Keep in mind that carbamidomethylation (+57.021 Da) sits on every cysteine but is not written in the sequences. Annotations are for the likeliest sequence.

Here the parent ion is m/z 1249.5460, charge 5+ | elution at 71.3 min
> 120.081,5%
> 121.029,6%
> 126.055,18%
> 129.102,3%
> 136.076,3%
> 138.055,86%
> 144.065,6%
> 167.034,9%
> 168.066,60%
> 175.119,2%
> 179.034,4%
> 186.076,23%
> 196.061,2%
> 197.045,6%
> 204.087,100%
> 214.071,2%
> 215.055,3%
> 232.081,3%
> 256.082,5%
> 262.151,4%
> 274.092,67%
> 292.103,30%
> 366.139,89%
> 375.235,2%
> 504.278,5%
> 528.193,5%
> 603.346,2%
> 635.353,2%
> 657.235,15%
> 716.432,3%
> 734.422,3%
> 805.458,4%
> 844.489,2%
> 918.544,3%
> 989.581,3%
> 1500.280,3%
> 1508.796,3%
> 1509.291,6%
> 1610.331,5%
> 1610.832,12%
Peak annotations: y1 +R 175.119; y2 +S 262.151; y3 +I 375.235; y4 +E 504.278; y5 +V 603.346; y6 +L 716.432; y7 +Q 844.489; b6 635.353; b7 +V 734.422; b8 +A 805.458; b9 +L 918.544; b10 +A 989.581; HexNAc fragment 138.055; HexNAc fragment 144.065; HexNAc-2H2O 168.066; HexNAc-H2O 186.076; HexNAc 204.087; NeuAc-H2O 274.092; NeuAc 292.103; HexHexNAc 366.139; Hex2HexNAc 528.193; HexHexNAcNeuAc 657.235; Y0^2+ 1508.796; Y1^2+ 1610.331; Imm-F 120.081; Imm-Y 136.076; Y0^2+ iso1 1509.291; Y1^2+ iso1 1610.832
Putative peptide: VVHAVEVALATFNAESN(HexNAc6Hex7NeuAc3)GSYLQLVEISR as its M+1 isotope
Reliability: 0.90
Elemental formula: C257H413N45O132 | Intensity explained: 90% | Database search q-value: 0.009 | Protein: Alpha-2-HS-glycoprotein (AHSG, P12763) | Position in protein: 160-187 | Protein's organism: Bos taurus | Neutral mass: 6242.694 Da (M+1 peak)

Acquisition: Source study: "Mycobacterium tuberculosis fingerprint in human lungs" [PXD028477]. The study's record names Homo sapiens and Mycobacterium tuberculosis H37Rv. Proof-of-concept study testing whether pulmonary tuberculosis can be diagnosed from exhaled breath condensate (EBC) by detecting Mycobacterium tuberculosis lipids, lipoarabinomannan and proteins. Label-free proteomics compared individual EBCs from smear-positive adult TB patients and culture- or smear-positive children with healthy adults, healthy children and adults with bacterial pneumonia, and followed some children during anti-TB treatment. Conditions of this sample: material: exhaled breath condensate; extract: total protein, trypsin digest. Digestion was done with trypsin. Analysis was carried out on Q Exactive HF-X.